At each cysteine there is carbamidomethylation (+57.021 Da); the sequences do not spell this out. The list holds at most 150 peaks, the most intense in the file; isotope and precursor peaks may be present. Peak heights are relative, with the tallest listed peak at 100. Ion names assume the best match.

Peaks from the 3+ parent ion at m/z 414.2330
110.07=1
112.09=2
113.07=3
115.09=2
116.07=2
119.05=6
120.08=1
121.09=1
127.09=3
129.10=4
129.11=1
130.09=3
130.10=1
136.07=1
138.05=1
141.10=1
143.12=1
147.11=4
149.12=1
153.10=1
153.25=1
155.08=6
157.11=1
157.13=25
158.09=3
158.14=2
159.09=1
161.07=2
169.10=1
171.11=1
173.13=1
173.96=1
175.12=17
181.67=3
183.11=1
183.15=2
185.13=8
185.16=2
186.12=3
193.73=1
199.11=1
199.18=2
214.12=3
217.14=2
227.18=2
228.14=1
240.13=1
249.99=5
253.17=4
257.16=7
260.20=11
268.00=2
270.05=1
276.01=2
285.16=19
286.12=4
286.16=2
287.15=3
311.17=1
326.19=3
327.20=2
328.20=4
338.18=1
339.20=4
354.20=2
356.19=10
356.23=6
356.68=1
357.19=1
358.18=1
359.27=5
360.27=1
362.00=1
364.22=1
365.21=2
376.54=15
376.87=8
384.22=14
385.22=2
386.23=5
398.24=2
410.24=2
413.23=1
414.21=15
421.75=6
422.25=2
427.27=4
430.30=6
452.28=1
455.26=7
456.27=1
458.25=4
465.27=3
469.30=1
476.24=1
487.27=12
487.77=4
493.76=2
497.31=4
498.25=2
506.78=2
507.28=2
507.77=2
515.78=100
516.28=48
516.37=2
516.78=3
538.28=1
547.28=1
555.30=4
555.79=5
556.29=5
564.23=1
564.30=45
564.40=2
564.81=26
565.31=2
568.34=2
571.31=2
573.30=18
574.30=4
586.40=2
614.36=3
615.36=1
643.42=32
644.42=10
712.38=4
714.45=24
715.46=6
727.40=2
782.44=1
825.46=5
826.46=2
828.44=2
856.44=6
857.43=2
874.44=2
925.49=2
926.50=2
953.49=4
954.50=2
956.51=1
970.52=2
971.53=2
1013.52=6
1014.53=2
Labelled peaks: imm. R-NH3 = 112.09; int PG-CO = 127.09; int PG = 155.08; y1-H2O = 157.11; y1-NH3 = 158.09; int PT-CO = 171.11; y1 = 175.12; a2 = 183.15; int PT = 199.11; int PGM = 286.12; y5^2 = 287.15; y3-NH3 = 358.18; y6^2 = 365.21; y10^3 = 376.54; y10^3+i = 376.87; y7^2 = 421.75; y7^2+i = 422.25; int GMLR = 458.25; y4 = 476.24; y8^2 = 487.27; y8^2+i = 487.77; y9^2 = 515.78; y9^2+i = 516.28; y9^2+2i = 516.78; y10-NH3^2 = 555.79; y10-NH3^2+i = 556.29; y10^2 = 564.30; y10^2+i = 564.81; y10^2+2i = 565.31; y5 = 573.30; y5+i = 574.30; y6-NH3 = 712.38; y7-NH3 = 825.46; y7-NH3+i = 826.46; y9-NH3 = 1013.52; y9-NH3+i = 1014.53
Interpretation: LPGMLRPTAER
Confidence in the match: 0.99
Also possible: none close
Mods: none
Molecular formula: C53H93N17O15S
Precursor mass error: +1.1 ppm
Explained intensity: 48%
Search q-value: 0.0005
Protein: Methyltransferase type 12 domain-containing protein (Rv2954c, I6X5U4)
Protein's organism: Mycobacterium tuberculosis
Probably mixed in: LAGGVAVIK/2 at m/z 414.27, with y1 = 147.11; b2 = 185.13; y2 = 260.20; y3 = 359.27; b5 = 398.24; y4 = 430.30; b7 = 568.34; y6 = 586.40; y7 = 643.42; y8 = 714.45

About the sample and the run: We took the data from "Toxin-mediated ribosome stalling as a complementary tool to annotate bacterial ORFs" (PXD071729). Taxonomy: Mycobacterium tuberculosis H37Rv. For digestion, trypsin was used. Instrument: Orbitrap Eclipse.